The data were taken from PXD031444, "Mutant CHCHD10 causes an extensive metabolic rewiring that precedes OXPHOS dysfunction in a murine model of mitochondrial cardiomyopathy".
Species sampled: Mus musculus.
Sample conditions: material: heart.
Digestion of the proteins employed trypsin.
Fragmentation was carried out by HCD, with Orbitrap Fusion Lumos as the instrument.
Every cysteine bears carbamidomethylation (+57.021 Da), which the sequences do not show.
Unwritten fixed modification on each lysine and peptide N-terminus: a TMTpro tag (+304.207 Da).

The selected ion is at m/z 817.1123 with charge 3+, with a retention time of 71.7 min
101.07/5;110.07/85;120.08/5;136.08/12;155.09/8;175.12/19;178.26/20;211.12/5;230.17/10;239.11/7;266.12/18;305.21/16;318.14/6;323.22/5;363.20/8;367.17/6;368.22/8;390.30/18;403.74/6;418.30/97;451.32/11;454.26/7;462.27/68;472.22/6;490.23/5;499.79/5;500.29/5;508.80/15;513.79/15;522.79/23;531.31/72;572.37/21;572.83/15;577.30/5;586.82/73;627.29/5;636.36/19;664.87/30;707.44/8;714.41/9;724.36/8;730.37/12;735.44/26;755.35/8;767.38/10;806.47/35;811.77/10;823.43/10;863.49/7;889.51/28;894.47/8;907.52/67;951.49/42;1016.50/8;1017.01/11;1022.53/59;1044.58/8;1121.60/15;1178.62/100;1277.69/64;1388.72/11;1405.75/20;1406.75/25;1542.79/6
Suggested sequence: LPGYATHQVGVAGAVFDVSTR
Estimated confidence: 99%
PTMs: only the fixed ones
Molecular formula: C104[13C]7H174N28[15N]2O32
Calculated mass: 2448.3086 Da
Share of listed intensity explained: 82%
Protein match: Nucleoside diphosphate-linked moiety X motif 6 (Nudt6, Q8CH40)
Position in protein: 133-153
Neutral mass: 2448.315 Da
Order taken from the database: P2-G3, S19-T20
Ions assigned:
101.07/5 (immonium Q);110.07/85 (immonium H);120.08/5 (immonium F);136.08/12 (immonium Y);155.09/8 (n/a);175.12/19 (y1);178.26/20 (n/a);211.12/5 (TH-CO internal);230.17/10 (n/a);239.11/7 (TH internal);266.12/18 (HQ internal);305.21/16 (intact tag);318.14/6 (PGY internal);323.22/5 (n/a);363.20/8 (y3);367.17/6 (THQ internal);368.22/8 (n/a);390.30/18 (a1);403.74/6 (n/a);418.30/97 (b1);451.32/11 (n/a);454.26/7 (n/a);462.27/68 (y4);472.22/6 (n/a);490.23/5 (PGYAT internal);499.79/5 (n/a);500.29/5 (n/a);508.80/15 (n/a);513.79/15 (b7-H2O 2+);522.79/23 (b7 2+);531.31/72 (n/a);572.37/21 (b3);572.83/15 (n/a);577.30/5 (y5);586.82/73 (b8 2+);627.29/5 (PGYATH internal);636.36/19 (b9 2+);664.87/30 (b10 2+);707.44/8 (a4);714.41/9 (b11 2+);724.36/8 (y6);730.37/12 (n/a);735.44/26 (b4);755.35/8 (n/a);767.38/10 (n/a);806.47/35 (b5);811.77/10 (n/a);823.43/10 (y7);863.49/7 (b15 2+);889.51/28 (b6-H2O);894.47/8 (y8);907.52/67 (b6);951.49/42 (y9);1016.50/8 (n/a);1017.01/11 (n/a);1022.53/59 (y10);1044.58/8 (b7);1121.60/15 (y11);1178.62/100 (y12);1277.69/64 (y13);1388.72/11 (y14-NH3);1405.75/20 (y14);1406.75/25 (y14 iso1);1542.79/6 (y15)